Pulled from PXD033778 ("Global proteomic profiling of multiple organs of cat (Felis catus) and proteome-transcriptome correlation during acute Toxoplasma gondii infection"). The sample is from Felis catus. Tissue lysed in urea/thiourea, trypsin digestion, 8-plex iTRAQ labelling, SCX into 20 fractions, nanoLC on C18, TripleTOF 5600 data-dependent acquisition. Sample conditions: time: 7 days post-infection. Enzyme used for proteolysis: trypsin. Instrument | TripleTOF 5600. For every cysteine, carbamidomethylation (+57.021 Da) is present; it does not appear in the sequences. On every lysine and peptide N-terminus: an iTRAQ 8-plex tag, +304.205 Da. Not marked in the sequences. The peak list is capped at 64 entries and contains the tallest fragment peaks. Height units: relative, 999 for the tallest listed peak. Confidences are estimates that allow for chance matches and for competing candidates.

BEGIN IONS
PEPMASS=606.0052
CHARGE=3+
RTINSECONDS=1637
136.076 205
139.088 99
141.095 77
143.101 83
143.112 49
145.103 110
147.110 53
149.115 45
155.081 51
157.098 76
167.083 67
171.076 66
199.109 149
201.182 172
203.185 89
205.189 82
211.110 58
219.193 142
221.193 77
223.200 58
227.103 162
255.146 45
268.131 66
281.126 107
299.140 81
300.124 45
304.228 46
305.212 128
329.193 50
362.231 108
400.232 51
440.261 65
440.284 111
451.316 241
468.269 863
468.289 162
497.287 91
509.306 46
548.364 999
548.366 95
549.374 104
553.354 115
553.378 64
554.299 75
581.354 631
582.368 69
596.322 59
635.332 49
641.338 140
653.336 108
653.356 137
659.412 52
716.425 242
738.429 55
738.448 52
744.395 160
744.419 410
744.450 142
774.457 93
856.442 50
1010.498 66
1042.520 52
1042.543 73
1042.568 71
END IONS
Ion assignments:
- 451.316: y1
- 548.366: y2
- 774.457: y4
- 468.269: b1
- 581.354: b2
- 744.419: b3
- 1042.543: b6
- 440.284: a1
- 553.354: a2
- 716.425: a3
- 136.076: imm. Y
- 305.212: intact tag
Peptide: YLYPSNPEPK [confident]
Monoisotopic mass: 1815.0028 Da
Precursor mass error: -5.0 ppm
Bonds covered: 6 of 9